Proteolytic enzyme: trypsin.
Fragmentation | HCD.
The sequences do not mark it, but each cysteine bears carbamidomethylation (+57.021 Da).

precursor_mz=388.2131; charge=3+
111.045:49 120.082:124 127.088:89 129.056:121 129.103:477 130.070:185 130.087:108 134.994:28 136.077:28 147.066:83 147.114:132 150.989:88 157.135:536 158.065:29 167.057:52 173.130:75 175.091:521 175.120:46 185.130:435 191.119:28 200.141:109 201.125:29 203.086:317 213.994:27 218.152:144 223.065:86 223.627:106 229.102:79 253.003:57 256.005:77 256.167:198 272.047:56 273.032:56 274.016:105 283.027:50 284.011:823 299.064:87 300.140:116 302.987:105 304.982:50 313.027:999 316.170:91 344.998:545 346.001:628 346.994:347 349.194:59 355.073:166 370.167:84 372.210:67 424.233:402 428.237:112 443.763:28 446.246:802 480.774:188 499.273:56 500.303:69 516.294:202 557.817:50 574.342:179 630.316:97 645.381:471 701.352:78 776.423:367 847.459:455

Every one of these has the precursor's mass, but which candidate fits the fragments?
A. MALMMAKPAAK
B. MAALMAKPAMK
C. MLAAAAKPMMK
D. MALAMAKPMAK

Answer: D

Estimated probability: 99%
What each peak is: y1-H2O = 129.103; y1-NH3 = 130.087; y1 = 147.114; a2 = 175.091; y2-H2O = 200.141; y2-NH3 = 201.125; b2 = 203.086; y2 = 218.152; y4(2+) = 223.627; internal ALA = 256.167; internal PMA = 300.140; b3 = 316.170; y3 = 349.194; y8(2+) = 424.233; y4-H2O = 428.237; y4 = 446.246; y9(2+) = 480.774; y10(2+) = 516.294; y5 = 574.342; y6 = 645.381; y7 = 776.423; y8 = 847.459